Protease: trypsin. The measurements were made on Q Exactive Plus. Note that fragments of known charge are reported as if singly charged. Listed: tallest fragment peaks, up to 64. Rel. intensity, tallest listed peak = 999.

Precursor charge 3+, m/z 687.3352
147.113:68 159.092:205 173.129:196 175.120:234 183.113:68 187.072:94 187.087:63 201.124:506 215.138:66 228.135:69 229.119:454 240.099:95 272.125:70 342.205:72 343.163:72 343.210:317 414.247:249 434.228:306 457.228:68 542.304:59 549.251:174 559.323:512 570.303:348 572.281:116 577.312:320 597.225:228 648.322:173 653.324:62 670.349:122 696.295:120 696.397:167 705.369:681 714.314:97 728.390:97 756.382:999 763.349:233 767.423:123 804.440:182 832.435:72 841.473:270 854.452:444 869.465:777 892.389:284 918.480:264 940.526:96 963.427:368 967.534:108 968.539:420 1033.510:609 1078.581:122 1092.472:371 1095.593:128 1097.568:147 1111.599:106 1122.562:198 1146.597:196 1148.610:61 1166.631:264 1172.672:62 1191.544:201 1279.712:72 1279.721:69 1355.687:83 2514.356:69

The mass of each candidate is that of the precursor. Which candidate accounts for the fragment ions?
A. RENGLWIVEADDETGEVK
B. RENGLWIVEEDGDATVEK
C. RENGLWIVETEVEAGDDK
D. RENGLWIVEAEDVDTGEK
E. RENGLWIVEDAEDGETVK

Answer: D
Ion types: b and y; matched: 10 for A, 9 for B, 9 for C, 14 for D and 10 for E.

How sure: 0.99
Identified fragments: 147.11 y1+ +K, 434.23 y4+ +TGE, 549.25 y5+ +D, 648.32 y6+ +V, 763.35 y7+ +D, 892.39 y8+ +E, 963.43 y9+ +A, 1092.47 y10+ +E, 1191.54 y11+ +V, 570.30 b5+, 756.38 b6+ +W, 869.47 b7+ +I, 968.54 b8+ +V, 1097.57 b9+ +E, 542.30 a5+, 728.39 a6+, 841.47 a7+, 342.21 internal IVE, 159.09 imm W